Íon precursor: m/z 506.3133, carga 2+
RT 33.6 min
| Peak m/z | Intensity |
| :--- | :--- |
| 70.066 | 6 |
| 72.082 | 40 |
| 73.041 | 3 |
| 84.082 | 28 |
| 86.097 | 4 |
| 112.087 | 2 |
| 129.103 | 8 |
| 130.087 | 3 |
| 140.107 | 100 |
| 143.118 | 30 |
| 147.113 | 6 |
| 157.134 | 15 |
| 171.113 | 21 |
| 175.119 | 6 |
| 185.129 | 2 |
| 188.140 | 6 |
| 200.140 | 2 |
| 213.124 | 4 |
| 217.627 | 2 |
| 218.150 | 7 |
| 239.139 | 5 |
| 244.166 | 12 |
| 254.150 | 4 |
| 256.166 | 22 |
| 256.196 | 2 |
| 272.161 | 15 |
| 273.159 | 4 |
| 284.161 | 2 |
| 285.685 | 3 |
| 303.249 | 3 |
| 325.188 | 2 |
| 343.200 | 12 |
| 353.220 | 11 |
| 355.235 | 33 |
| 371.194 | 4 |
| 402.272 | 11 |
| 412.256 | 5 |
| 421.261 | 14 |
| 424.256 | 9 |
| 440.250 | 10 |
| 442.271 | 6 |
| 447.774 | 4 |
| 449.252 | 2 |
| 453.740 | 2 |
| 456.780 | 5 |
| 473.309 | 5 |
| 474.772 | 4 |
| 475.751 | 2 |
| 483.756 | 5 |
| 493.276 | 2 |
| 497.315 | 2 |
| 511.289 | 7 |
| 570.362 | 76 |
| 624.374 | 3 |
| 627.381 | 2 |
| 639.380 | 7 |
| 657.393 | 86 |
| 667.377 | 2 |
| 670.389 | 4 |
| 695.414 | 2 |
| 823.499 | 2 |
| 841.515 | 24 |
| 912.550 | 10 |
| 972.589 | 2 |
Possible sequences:
#1 VAK[Propionyl]SPAK[Propionyl]AK 0.90
Chemical formula: C46H82N12O13; Intensity explained: 73%; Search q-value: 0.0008; Observed mass: 1010.612 Da; Residues whose order the peaks leave open: none
Assigned peaks: y1 147.113 | y2 218.150 | y3 402.272 | y4 473.309 | y5 570.362 | y5(2+) 285.685 | y6 657.393 | y7 841.515 | y7(2+) 421.261 | y8 912.550 | y8(2+) 456.780 | b2 171.113 | b3 355.235 | b4 442.271 | y1-H2O 129.103 | y1-NH3 130.087 | y2-H2O 200.140 | y6-H2O 639.380 | y7-H2O 823.499 | y7-H2O(2+) 412.256 | y8-H2O(2+) 447.774 | b4-H2O 424.256 | b4-NH3(2+) 213.124 | a2 143.118 | int K[Propionyl]S-CO 244.166 | int K[Propionyl]S-H2O 254.150 | int AK[Propionyl] 256.166 | int K[Propionyl]S 272.161 | int AK[Propionyl]S-H2O 325.188 | int AK[Propionyl]S 343.200 | int PAK[Propionyl] 353.220 | int AK[Propionyl]SP 440.250 | P immonium 70.066 | V immonium 72.082 | K-NH3 immonium 84.082

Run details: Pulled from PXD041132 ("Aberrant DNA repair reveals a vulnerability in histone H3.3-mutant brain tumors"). Organism(s): Homo sapiens. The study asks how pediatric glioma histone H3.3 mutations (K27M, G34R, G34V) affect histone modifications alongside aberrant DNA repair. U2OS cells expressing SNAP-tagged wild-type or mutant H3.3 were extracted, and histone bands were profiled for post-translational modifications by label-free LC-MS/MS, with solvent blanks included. Recorded for this sample: strain: U2OS; material: cells (histone gel bands from total extract). Digestion: trypsin. Fragmentation: HCD; instrument: Q Exactive HF.